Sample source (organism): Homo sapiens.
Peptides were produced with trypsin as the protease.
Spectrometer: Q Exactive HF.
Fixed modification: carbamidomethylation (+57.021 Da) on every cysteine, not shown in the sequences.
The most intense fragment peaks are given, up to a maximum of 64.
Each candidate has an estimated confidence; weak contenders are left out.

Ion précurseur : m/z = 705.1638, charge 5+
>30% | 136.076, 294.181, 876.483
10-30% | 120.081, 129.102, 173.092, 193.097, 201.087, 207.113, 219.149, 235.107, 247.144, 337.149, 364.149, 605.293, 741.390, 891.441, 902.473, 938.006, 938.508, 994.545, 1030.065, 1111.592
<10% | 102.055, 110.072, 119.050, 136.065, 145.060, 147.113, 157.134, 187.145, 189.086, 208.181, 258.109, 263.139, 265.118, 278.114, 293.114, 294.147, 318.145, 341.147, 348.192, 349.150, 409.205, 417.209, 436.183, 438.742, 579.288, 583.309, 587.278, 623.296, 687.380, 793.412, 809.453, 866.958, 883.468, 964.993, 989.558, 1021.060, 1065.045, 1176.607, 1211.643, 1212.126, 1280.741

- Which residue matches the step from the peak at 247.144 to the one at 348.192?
  The difference is 101.048, which corresponds to threonine (T), residue mass 101.048.

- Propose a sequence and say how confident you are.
  VFTSSTISGGYAEYALAADHTVYKLPEKLDFK - 0.99

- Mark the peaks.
  136.076: imm. Y | 294.181: y2 | 876.483: y7 | 120.081: imm. F | 219.149: a2 | 938.508: y16++ isotope | 1030.065: y18++ | 994.545: y17++ | 129.102: y1-H2O | 938.006: y16++ | 1111.592: y19++ | 247.144: b2 | 235.107: int. YA | 364.149: int. YAE | 605.293: b6-H2O | 173.092: int. AE-CO | 201.087: int. AE | 741.390: y19+++ | 902.473: y15++ | 207.113: int. YA-CO | 147.113: y1 | 809.453: y13++ | 583.309: int. PEKLD | 989.558: y8 | 263.139: int. VY | 258.109: int. AAD | 438.742: y7++ | 866.958: y14++ | 145.060: int. SG | 349.150: int. GGYA | 102.055: imm. E | 409.205: y3 | 348.192: b3 | 278.114: int. GGY | 1211.643: y21++ | 417.209: b4-H2O | 623.296: b6 | 189.086: int. TS | 265.118: int. EY-CO | 110.072: imm. H | 1280.741: y10 | 1021.060: y18-H2O++ | 293.114: int. EY

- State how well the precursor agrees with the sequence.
  The computed m/z is 705.1626; the error is therefore +1.7 ppm.

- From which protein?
  Quinone oxidoreductase (CRYZ, Q08257), residues 93 to 124.

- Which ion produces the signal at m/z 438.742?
  The signal at m/z 438.742 corresponds to y7++, namely the last 7 residues (PEKLDFK), charge 2+.